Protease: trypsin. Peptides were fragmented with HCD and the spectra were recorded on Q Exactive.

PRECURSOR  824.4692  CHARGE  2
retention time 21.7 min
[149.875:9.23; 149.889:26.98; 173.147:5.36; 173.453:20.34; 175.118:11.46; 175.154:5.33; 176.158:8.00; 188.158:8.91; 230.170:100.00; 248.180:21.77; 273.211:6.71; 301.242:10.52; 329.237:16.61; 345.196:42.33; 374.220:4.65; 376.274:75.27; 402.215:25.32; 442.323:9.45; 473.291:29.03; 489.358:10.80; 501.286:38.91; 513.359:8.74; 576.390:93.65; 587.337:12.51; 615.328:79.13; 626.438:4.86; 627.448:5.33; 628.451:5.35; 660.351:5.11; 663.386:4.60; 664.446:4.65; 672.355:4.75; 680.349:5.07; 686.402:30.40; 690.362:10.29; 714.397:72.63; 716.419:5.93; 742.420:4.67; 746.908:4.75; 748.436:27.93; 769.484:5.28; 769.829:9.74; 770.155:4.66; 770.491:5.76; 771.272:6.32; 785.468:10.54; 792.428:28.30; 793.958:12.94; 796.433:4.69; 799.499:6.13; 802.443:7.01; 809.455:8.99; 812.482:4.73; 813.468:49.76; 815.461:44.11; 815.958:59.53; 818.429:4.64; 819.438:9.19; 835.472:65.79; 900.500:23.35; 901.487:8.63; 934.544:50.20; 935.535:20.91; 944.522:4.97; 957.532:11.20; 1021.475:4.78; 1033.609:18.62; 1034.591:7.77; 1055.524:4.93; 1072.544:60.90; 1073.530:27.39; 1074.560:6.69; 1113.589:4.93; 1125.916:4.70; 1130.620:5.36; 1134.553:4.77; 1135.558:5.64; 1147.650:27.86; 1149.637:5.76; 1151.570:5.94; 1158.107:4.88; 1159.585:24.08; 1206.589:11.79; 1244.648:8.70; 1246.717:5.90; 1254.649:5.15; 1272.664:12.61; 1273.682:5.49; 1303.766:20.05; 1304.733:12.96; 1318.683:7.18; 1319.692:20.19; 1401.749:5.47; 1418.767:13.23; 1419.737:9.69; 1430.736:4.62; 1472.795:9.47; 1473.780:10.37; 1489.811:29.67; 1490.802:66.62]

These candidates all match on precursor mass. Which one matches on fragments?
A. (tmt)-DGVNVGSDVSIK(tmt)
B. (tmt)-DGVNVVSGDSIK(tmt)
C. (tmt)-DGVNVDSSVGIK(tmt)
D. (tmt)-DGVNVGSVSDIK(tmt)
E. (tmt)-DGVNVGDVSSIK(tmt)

Answer: B

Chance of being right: 99%
Identified fragments: 230.170: tag ion, 345.196: b1, 374.220: a2, 376.274: y1, 402.215: b2, 473.291: a3, 489.358: y2, 501.286: b3, 576.390: y3, 587.337: a4, 615.328: b4, 686.402: a5, 714.397: b5, 748.436: y5, 785.468: a6, 796.433: b6-NH3, 813.468: b6, 815.461: precursor-H2O^2, 815.958: precursor-NH3^2, 835.472: y6, 900.500: b7, 934.544: y7, 1033.609: y8, 1055.524: b9-NH3, 1072.544: b9, 1130.620: y9-NH3, 1147.650: y9, 1159.585: b10, 1246.717: y10, 1254.649: b11-H2O, 1272.664: b11